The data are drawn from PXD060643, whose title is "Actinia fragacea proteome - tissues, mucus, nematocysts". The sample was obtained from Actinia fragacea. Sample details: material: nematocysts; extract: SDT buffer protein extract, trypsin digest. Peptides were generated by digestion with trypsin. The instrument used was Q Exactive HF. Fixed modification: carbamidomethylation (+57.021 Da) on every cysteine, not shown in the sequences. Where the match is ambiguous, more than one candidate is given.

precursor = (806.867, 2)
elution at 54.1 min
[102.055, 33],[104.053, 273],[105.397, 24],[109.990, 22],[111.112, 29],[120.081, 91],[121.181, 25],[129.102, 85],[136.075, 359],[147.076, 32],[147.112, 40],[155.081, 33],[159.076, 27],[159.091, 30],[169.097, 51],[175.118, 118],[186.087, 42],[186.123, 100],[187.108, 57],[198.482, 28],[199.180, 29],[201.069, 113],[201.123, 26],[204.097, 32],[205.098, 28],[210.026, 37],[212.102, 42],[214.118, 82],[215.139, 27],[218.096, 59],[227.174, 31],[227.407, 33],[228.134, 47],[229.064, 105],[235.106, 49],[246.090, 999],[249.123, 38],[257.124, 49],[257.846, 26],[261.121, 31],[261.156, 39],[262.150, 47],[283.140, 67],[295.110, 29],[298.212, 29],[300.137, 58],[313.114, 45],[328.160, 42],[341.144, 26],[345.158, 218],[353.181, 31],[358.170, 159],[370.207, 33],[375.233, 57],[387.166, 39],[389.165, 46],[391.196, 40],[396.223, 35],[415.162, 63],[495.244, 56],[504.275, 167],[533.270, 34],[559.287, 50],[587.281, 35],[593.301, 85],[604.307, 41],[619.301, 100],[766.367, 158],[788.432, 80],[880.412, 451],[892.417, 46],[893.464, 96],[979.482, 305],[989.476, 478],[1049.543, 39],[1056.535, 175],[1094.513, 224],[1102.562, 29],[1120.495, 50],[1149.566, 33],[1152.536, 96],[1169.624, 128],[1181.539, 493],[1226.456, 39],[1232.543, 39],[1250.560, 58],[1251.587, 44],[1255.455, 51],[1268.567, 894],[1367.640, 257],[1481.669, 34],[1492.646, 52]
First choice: MNVSSDVNFDELSR 0.99
Matched intensity: 59%
Source protein: 26S proteasome regulatory subunit 6A-B (LOC116301802, A0A6P8IK18)
Observed mass: 1611.719 Da
Stretches of unproven order: none
Peak identities:
102.055 → imm. E
104.053 → imm. M
120.081 → imm. F
169.097 → int VS-18
175.118 → y1
186.123 → int NV-28
187.108 → int VS
201.123 → int LS
214.118 → int NV
218.096 → a2
229.064 → b2-17
246.090 → b2
262.150 → y2
345.158 → b3
375.233 → y3
389.165 → int VSSD
415.162 → b4-17
504.275 → y4
619.301 → y5
766.367 → y6
880.412 → y7
979.482 → y8
1094.513 → y9
1181.539 → y10
1250.560 → y11-18
1268.567 → y11
1367.640 → y12
1481.669 → y13